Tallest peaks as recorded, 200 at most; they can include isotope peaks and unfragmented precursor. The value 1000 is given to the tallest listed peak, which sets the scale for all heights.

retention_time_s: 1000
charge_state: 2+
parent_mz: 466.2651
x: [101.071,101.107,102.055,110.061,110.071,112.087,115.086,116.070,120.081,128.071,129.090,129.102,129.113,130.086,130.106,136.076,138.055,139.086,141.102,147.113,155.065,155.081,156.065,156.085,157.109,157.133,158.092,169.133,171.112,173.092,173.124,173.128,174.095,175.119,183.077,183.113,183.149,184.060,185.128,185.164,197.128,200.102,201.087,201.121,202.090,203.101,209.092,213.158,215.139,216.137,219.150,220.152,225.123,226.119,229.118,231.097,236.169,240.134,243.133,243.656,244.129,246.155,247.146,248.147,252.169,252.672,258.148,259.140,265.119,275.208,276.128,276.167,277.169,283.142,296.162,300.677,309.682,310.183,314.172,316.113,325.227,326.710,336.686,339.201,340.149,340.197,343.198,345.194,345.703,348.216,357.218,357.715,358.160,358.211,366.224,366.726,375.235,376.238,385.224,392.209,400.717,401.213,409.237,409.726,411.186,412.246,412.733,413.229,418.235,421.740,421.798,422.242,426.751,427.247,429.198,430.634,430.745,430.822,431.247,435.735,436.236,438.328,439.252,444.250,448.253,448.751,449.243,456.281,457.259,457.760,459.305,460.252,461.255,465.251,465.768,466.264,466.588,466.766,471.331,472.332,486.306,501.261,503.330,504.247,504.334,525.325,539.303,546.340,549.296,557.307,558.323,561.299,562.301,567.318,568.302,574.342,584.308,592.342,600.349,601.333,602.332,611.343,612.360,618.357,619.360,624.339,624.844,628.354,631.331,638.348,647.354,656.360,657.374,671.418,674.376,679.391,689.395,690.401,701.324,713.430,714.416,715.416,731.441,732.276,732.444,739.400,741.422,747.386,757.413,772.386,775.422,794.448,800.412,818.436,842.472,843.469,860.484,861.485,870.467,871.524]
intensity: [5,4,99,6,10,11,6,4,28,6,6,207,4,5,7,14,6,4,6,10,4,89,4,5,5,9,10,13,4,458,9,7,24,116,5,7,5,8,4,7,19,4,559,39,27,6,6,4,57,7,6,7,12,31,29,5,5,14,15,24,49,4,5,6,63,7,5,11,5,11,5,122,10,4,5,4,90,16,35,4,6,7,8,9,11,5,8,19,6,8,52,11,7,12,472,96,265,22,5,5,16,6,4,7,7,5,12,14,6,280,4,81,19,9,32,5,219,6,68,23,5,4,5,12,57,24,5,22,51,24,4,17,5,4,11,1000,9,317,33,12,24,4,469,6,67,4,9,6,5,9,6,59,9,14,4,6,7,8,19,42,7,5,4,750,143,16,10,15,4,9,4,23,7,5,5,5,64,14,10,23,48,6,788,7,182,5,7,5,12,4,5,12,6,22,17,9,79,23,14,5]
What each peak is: y1 +R at 175.119 | y2 +T at 276.167 | y3 +V at 375.235 | y4 +K at 503.330 | y4 2+ at 252.169 | y5 +D at 618.357 | y5 2+ at 309.682 | y6 +L at 731.441 | y6 2+ at 366.224 | y7 +E at 860.484 | y7 2+ at 430.745 | b2 +AE at 201.087 | b3 +L at 314.172 | b4 +D at 429.198 | b6 +KV at 656.360 | b7 +T at 757.413 | y1-H2O at 157.109 | y1-NH3 at 158.092 | y2-NH3 at 259.140 | y3-NH3 at 358.211 | y4-NH3 at 486.306 | y4-NH3 2+ at 243.656 | y5-H2O at 600.349 | y5-NH3 at 601.333 | y5-H2O 2+ at 300.677 | y6-H2O at 713.430 | y6-NH3 at 714.416 | y7-H2O at 842.472 | y7-H2O 2+ at 421.740 | b2-H2O at 183.077 | b3-H2O at 296.162 | b4-H2O at 411.186 | b6-H2O at 638.348 | b7-H2O at 739.400 | a2 at 173.092 | p-H2O 2+ at 457.259 | p 2+ at 466.264 | int. EL-CO at 215.139 | int. EL-H2O at 225.123 | int. LD at 229.118 | int. EL at 243.133 | int. DK at 244.129 | int. ELD-H2O at 340.149 | int. DKV at 343.198 | int. ELD at 358.160 | int. LDKV at 456.281 | Imm-K at 101.107 | Imm-E at 102.055 | Imm-R-NH3 at 112.087 | Imm-R at 129.113 | a2 13C at 174.095 | b2 13C at 202.090 | y4 2+ 13C at 252.672 | y2 13C at 277.169 | y5 2+ 13C at 310.183 | y6 2+ 13C at 366.726 | y3 13C at 376.238 | y7-H2O 2+ 13C at 422.242 | y7 2+ 13C at 431.247 | p-H2O 2+ 13C at 457.760 | p 2+ 13C at 466.766 | y4 13C at 504.334 | y5-NH3 13C at 602.332 | y5 13C at 619.360 | y6-NH3 13C at 715.416 | y6 13C at 732.444 | y7-H2O 13C at 843.469 | y7 13C at 861.485
First choice: AELDKVTR
ID confidence: 0.99
Modified residues: none
Formula: C39H70N12O14
Precursor error: +2.4 ppm
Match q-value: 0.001
Observed mass: 930.516 Da
Residues the ladder does not order: none

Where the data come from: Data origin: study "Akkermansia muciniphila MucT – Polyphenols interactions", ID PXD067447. organism=Akkermansia muciniphila ATCC BAA-835. Sample conditions: strain: MucT (ATCC BAA-835); material: cells; medium: basal medium; treatment: vehicle control; time: 12 h. The digestion used trypsin. Acquisition details: instrument Orbitrap Exploris 480, fragmentation HCD.